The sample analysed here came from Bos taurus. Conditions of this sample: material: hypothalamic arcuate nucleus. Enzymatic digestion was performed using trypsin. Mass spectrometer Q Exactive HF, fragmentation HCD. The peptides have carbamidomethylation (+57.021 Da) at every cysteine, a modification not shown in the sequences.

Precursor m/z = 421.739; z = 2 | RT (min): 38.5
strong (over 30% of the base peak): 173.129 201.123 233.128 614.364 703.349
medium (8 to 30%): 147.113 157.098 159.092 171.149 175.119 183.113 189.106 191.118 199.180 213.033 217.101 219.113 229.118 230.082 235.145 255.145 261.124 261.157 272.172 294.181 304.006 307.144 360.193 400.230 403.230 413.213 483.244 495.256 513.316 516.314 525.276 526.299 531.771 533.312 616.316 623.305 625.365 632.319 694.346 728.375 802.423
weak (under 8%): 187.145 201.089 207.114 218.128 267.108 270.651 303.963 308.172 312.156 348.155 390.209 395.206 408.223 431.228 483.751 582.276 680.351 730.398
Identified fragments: 175.12 is y1, 272.17 is y2, 400.23 is y3, 513.32 is y4, 614.36 is y5, 229.12 is b2, 255.15 is y2-NH3, 312.16 is b3-H2O, 201.12 is a2
Peptide call: DLTLQPR (very high, 98%)
Elemental formula: C36H63N11O12 | Monoisotopic mass: 841.4658 Da | Intensity explained: 27% | Bonds covered: 5 of 6 | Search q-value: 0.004 | Organism: Bos taurus | Order not shown by the fragments: D1-L2
Likely co-fragmented peptide: ISPYVAHSFNK [z=3] - 147.11 is y1, 261.16 is y2, 408.22 is y3, 495.26 is y4, 632.32 is y5, 703.35 is y6, 802.42 is y7